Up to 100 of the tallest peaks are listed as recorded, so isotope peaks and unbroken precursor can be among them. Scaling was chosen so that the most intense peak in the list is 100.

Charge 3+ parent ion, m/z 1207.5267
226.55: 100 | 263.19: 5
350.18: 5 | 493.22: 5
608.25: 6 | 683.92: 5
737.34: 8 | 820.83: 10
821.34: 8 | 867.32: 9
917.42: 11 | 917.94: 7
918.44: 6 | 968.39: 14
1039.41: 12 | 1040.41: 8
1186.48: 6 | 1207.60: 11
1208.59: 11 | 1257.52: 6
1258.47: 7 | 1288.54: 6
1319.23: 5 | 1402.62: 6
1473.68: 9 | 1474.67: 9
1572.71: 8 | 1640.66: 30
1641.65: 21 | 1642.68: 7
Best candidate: ATQTFTGHESDINAVNFFPNGDAFATGSDDASC[Carbamidomethyl]R (strong, 90%)
Mods: carbamidomethylation on C33 | Molecular formula: C153H222N44O57S | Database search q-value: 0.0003 | Residues whose order the peaks leave open: A1-N13, N16-F17, P19-D22, G27-D29, A31-R34
Fragment annotation:
ion	m/z
y4	493.22
y5	608.25
y8	867.32
y9	968.39
y10	1039.41
y11	1186.48
y12	1257.52
y16	1640.66
y16++	820.83
b13	1402.62
b14	1473.68
b14++	737.34
b15	1572.71
b17++	917.42
y16++ isotope	821.34
y10 isotope	1040.41
y16 isotope	1641.65

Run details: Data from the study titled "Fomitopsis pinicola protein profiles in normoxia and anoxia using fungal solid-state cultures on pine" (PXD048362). This one is from Fomitopsis pinicola. Proteins were digested with trypsin. Which instrument? Orbitrap Exploris 480.